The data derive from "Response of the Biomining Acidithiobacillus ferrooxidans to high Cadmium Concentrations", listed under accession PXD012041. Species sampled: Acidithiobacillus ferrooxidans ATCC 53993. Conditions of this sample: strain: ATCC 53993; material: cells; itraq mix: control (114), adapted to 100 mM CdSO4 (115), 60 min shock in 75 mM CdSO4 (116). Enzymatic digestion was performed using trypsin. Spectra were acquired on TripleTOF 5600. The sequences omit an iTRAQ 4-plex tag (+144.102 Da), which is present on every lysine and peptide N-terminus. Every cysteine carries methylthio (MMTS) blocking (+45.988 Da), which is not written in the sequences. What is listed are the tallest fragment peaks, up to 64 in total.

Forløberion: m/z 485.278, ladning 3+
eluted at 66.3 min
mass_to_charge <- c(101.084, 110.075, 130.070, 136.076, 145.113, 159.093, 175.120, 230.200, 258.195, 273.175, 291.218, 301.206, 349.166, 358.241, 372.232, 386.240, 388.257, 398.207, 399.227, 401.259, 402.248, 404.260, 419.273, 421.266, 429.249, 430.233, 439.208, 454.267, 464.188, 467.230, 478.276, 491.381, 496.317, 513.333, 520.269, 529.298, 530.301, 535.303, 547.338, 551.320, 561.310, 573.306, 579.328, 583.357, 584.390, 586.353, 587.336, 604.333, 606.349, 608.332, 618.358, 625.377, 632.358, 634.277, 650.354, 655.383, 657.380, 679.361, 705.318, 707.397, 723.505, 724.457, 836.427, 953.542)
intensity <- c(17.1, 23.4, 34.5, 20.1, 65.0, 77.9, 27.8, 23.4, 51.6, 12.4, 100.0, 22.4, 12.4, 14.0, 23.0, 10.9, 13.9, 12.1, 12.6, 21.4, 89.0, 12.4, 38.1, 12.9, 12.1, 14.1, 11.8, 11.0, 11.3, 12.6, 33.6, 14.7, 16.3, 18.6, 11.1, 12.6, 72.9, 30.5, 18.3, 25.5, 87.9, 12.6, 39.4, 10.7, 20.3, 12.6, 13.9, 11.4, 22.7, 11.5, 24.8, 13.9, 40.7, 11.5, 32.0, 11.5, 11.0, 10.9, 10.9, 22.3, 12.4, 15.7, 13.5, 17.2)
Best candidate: IYGTAWAQQK (confidence 0.90)
Explained intensity: 49%
Backbone bonds with an ion: 8 of 9
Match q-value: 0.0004
Order not shown by the fragments: Y2-G3
Identified fragments:
136.076 → immonium Y
159.093 → immonium W
230.200 → a1
258.195 → b1
291.218 → y1
402.248 → y2-17
419.273 → y2
478.276 → b3
530.301 → y3-17
547.338 → y3
561.310 → b4-18
579.328 → b4
618.358 → y4
632.358 → b5-18
650.354 → b5
836.427 → b6